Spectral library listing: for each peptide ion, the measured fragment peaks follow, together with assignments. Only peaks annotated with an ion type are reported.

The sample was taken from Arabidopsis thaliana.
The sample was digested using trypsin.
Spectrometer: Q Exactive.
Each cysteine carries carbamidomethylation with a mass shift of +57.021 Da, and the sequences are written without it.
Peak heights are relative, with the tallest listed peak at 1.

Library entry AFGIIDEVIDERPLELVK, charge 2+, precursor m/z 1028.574
1) 389.223  0.10 "b4"
2) 474.313  0.03 "a5"
3) 502.299  0.03 "b5"
4) 514.265  0.07 "int(IDER)"
5) 599.314  0.02 "b6-18"
6) 698.442  0.04 "y6"
7) 728.362  0.01 "b7-18"
8) 746.382  0.03 "b7"
9) 777.927  0.03 "y13^2"
10) 817.455  0.01 "a8"
11) 834.467  0.08 "y14^2"
12) 845.450  0.04 "b8"
13) 849.426  0.04 "b15^2"
14) 854.551  0.06 "y7"
15) 919.520  0.13 "y16^2"
16) 958.524  0.02 "b9"
17) 983.574  0.45 "y8"
18) 1019.558  0.03 "prec-18^2"
19) 1098.625  0.21 "y9"
20) 1211.707  0.35 "y10"
21) 1310.774  0.28 "y11"
22) 1358.704  0.11 "b12"
23) 1421.781  0.10 "y12-18"
24) 1439.819  0.31 "y12"
25) 1537.828  0.12 "y13-17"
26) 1554.844  0.99 "y13"
27) 1650.900  0.07 "y14-17"
28) 1667.931  1.00 "y14"
29) 1697.856  0.26 "b15"
30) 1810.974  0.16 "b16"
31) 1838.016  0.16 "y16"
Chance of being right: 99%

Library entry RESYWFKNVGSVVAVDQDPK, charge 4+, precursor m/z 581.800
1) 487.249  0.17 "y4"
2) 508.254  0.07 "a4"
3) 536.247  0.21 "b4"
4) 547.268  0.10 "b8-18^2"
5) 556.270  0.17 "b8^2"
6) 597.299  0.05 "b9-17^2"
7) 602.281  0.52 "y5"
8) 605.802  0.16 "b9^2"
9) 668.826  0.37 "b11-18^2"
10) 677.837  0.30 "b11^2"
11) 694.336  0.16 "b18^3"
12) 701.349  0.69 "y6"
13) 718.362  0.36 "b12-18^2"
14) 722.336  0.48 "b5"
15) 727.370  0.34 "b12^2"
16) 772.387  1.00 "y7"
17) 841.402  0.29 "a6"
18) 869.400  0.92 "b6"
19) 997.495  0.26 "b7"
20) 1111.539  0.17 "b8"
Chance of being right: 99%

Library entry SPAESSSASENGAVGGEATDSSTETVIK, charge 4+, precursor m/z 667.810
1) 315.130  0.11 "int(GGEA)"
2) 385.174  0.16 "b4"
3) 460.309  0.20 "y4"
4) 567.288  0.08 "y11-18^2"
5) 589.362  0.12 "y5"
6) 628.258  0.17 "b7-18"
7) 646.264  0.09 "b7"
8) 690.410  0.55 "y6"
9) 699.293  0.31 "b8-18"
10) 717.312  0.24 "b8"
11) 738.373  0.10 "y15-18^2"
12) 777.439  0.64 "y7"
13) 786.324  0.35 "b9-18"
14) 804.337  0.22 "b9"
15) 864.470  0.98 "y8"
16) 915.377  0.08 "b10-18"
17) 933.385  0.24 "b10"
18) 961.484  0.10 "y9-18"
19) 979.500  1.00 "y9"
20) 1062.540  0.27 "y10-18"
21) 1080.547  0.77 "y10"
22) 1104.438  0.14 "b12"
23) 1133.579  0.15 "y11-18"
24) 1151.583  0.35 "y11"
25) 1157.465  0.39 "b13-18"
26) 1175.492  0.39 "b13"
27) 1376.665  0.22 "y14-18"
28) 1394.664  0.35 "y14"
Chance of being right: 99%